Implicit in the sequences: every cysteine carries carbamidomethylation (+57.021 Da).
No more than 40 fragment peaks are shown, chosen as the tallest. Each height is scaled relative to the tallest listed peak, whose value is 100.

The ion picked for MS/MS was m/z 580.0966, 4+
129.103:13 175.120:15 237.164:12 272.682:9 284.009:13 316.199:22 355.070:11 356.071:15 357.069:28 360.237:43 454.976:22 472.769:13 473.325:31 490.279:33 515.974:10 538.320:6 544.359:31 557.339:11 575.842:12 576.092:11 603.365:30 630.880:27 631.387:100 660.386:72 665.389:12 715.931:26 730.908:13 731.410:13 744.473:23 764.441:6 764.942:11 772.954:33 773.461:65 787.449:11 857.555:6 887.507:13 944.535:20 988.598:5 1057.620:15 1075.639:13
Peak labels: 175.120 (y1) | 237.164 (y4^2) | 272.682 (y5^2) | 316.199 (y6^2) | 360.237 (y3) | 472.769 (b9^2) | 473.325 (y4) | 490.279 (b4) | 538.320 (y10^2) | 544.359 (y5) | 575.842 (precursor-NH3^4) | 576.092 (precursor-NH3^4 13C) | 603.365 (b5) | 630.880 (y12^2) | 631.387 (y6) | 660.386 (b6) | 665.389 (b13^2) | 715.931 (y14^2) | 730.908 (b14^2) | 731.410 (b14^2 13C) | 744.473 (y7) | 764.441 (y15-NH3^2) | 772.954 (y15^2) | 787.449 (b15^2) | 857.555 (y8) | 887.507 (b8) | 944.535 (b9) | 988.598 (y9) | 1057.620 (b10) | 1075.639 (y10)
Leading candidate: RYGLIGLNGIGKSMLLSAIGKR (confidence 99%)
PTMs: none
Precursor mass error: +4.7 ppm
Intensity explained: 77%
Residues whose order the peaks leave open: R1-L4, G11-K12, G20-K21

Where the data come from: Taxon: Homo sapiens. Digested with trypsin. Precursors were fragmented using HCD.